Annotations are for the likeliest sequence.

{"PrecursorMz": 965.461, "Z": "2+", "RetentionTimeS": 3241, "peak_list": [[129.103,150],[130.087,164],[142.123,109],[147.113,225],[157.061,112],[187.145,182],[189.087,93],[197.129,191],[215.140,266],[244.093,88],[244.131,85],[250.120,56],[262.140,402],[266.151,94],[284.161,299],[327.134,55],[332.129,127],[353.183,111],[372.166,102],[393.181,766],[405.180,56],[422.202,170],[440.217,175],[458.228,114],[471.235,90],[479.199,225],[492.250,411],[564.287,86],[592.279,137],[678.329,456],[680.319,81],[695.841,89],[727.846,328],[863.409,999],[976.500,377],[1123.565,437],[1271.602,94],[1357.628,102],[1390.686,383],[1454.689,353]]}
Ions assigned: 129.103 is y1-H2O+ | 130.087 is y1-NH3+ | 147.113 is y1+ | 187.145 is a2+ | 189.087 is internal TS | 197.129 is b2-H2O+ | 215.140 is b2+ | 244.131 is y2-H2O+ | 262.140 is y2+ | 284.161 is b3-H2O+ | 332.129 is internal PSM[Oxidation] | 372.166 is internal GQW | 393.181 is y3+ | 458.228 is b5-H2O+ | 471.235 is internal GQWV | 479.199 is internal PSM[Oxidation]F | 492.250 is y4+ | 592.279 is internal PSM[Oxidation]FI | 678.329 is y5+ | 727.846 is y12++ | 863.409 is y7+ | 976.500 is y8+ | 1123.565 is y9+ | 1357.628 is y11+ | 1390.686 is y12-CH4SO+ | 1454.689 is y12+
Proposed peptide: LTSSSPSM[Oxidation]FIGQWVMDK [99%]
PTMs: oxidation on M8
Elemental formula: C85H132N20O27S2
Calculated monoisotopic mass: 1928.9012 Da
Protein match: Alsin (ALS2, Q96Q42)
Taxon: Homo sapiens
Observed mass: 1928.907 Da
Residues the ladder does not order: L1-T2, S7-M8, G11-Q12

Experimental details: The sample derives from Homo sapiens. Cleaved with trypsin. Fragmentation was carried out by HCD.